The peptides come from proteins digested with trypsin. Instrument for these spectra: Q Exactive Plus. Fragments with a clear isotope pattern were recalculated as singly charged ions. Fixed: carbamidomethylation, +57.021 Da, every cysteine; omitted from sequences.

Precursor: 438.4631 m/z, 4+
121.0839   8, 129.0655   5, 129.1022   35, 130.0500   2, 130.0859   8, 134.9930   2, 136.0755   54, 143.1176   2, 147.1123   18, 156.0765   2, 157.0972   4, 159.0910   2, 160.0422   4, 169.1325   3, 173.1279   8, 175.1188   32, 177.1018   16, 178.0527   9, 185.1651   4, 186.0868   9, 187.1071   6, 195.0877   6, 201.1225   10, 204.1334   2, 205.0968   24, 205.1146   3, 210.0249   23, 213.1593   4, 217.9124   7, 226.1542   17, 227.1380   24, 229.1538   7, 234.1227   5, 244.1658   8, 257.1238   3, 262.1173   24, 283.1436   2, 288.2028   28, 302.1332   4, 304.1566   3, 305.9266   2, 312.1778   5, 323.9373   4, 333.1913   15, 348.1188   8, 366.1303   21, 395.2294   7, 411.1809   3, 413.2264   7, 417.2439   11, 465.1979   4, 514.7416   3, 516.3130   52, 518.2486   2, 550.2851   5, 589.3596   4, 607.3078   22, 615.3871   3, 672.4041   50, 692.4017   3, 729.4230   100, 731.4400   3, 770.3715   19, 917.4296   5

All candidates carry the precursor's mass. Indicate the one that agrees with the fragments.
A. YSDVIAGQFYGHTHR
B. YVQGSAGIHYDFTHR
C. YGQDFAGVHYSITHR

A
Matched b and y ions: 10 for A, 3 for B and 3 for C.

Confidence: 0.99
Identified fragments:
175.1188: y1
312.1778: y2
413.2264: y3
550.2851: y4
607.3078: y5
304.1566: y5++
770.3715: y6
917.4296: y7
366.1303: b3
465.1979: b4
514.7416: y8-NH3++
348.1188: b3-H2O
257.1238: int AGQ
302.1332: int SDV
136.0755: imm. Y